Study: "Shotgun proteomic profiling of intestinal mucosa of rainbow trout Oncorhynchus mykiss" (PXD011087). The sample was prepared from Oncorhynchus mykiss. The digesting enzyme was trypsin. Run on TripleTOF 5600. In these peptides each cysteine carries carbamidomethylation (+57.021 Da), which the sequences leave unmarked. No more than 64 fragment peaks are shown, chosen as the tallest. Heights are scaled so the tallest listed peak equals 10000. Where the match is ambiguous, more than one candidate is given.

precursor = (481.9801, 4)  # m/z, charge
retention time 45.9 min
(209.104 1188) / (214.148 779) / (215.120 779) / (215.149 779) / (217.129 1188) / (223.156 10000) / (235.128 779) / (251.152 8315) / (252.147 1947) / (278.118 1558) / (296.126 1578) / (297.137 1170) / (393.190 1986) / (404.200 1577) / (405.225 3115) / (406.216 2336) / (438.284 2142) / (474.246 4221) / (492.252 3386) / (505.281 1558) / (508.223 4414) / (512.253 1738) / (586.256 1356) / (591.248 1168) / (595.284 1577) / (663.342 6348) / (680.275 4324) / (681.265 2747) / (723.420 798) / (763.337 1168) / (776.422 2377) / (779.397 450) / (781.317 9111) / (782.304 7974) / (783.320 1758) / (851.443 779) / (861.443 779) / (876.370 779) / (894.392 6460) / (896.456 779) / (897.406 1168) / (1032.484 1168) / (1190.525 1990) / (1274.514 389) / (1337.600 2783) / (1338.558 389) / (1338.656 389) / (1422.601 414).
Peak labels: 393.190 = y3, 508.223 = y4, 680.275 = y6, 781.317 = y7, 894.392 = y8, 251.152 = b2, 405.225 = b4, 492.252 = b5, 876.370 = y8-H2O, 586.256 = y11-H2O^2+, 474.246 = b5-H2O, 223.156 = a2, 209.104 = int(AH)
Peptide matches:
* HIPGSPFSAHITGDDSMR | probable, 90%
Monoisotopic mass: 1923.8897 Da
Error: +0.8 ppm
Share of listed intensity explained: 51%
Backbone bonds with an ion: 8 of 17